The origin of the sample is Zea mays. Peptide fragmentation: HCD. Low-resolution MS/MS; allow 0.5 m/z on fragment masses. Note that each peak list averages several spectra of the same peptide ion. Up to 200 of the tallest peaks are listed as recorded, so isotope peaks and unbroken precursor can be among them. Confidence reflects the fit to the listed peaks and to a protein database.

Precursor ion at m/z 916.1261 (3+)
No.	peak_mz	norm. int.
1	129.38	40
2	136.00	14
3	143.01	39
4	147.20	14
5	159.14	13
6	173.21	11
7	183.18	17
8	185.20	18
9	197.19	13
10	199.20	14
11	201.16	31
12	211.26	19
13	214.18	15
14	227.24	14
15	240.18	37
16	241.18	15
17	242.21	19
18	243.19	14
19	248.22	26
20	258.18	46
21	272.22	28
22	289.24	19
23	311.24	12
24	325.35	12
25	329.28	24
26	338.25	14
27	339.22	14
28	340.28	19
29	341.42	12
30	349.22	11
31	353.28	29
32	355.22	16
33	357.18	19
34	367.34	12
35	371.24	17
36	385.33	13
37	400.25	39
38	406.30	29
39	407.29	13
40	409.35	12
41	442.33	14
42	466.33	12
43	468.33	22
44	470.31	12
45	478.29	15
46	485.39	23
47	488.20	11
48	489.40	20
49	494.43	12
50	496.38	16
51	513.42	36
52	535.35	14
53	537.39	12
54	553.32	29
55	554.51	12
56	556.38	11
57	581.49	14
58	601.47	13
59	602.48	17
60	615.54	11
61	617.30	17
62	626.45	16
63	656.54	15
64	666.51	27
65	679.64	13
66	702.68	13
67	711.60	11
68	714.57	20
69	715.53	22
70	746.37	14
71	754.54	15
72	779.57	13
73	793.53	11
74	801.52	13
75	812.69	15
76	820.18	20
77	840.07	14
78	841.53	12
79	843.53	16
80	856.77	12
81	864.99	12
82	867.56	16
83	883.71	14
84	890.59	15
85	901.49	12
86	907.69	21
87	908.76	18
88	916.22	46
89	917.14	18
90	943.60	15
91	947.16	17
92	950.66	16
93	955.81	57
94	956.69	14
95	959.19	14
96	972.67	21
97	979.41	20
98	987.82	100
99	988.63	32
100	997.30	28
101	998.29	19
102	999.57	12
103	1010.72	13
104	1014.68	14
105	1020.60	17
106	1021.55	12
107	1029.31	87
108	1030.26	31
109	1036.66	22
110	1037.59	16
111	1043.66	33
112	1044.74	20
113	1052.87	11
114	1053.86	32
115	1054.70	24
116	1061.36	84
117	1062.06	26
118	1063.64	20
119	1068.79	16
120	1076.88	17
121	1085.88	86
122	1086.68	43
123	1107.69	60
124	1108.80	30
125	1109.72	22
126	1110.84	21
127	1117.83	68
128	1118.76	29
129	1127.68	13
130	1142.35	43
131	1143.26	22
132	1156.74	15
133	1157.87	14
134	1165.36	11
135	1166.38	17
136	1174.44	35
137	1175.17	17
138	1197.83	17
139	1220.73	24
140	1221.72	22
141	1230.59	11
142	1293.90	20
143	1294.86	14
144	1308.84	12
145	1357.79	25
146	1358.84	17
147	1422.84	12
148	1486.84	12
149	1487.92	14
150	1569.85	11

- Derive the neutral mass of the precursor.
  Neutral mass = 3 × (m/z − 1.00728) = 2745.356 Da.

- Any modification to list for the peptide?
  Yes, it is modified: oxidation on M7 and oxidation on M21.

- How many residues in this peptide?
  A total of 25 residues.

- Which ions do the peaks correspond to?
  b(2): 143.01
y(1): 147.20
y(2): 248.22
b(3): 272.22
y(3): 349.22
b(4): 400.25
y(4): 406.30
b(5): 513.42
y(5)-H2O: 535.35
y(5): 553.32
y(5) 13C: 554.51
b(6): 626.45
y(6): 666.51
y(12) 2+: 679.64
y(7): 779.57
y(15) 2+: 864.99
y(8): 907.69
y(17) 2+: 959.19
y(18) 2+: 987.82
y(9): 1036.66
y(9) 13C: 1037.59
y(19) 2+: 1061.36
y(10): 1107.69
y(10) 13C: 1108.80
y(20) 2+: 1117.83
y(21) 2+: 1174.44
y(11): 1220.73
y(11) 13C: 1221.72
y(12): 1357.79
y(12) 13C: 1358.84
y(13): 1486.84
y(13) 13C: 1487.92

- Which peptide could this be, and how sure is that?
  #1 AAEQLLM[Oxidation]GSTELEHLAEQLLM[Oxidation]GTTK 99%

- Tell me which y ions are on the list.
  y1, y2, y3, y4, y5, y6, y7, y8, y9, y10, y11, y12, y13, y15, y17, y18, y19, y20 and y21.

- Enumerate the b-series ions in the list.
  b2, b3, b4, b5 and b6.

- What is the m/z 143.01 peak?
  The ion b(2) accounts for m/z 143.01: the first 2 residues (AA), charge 1+.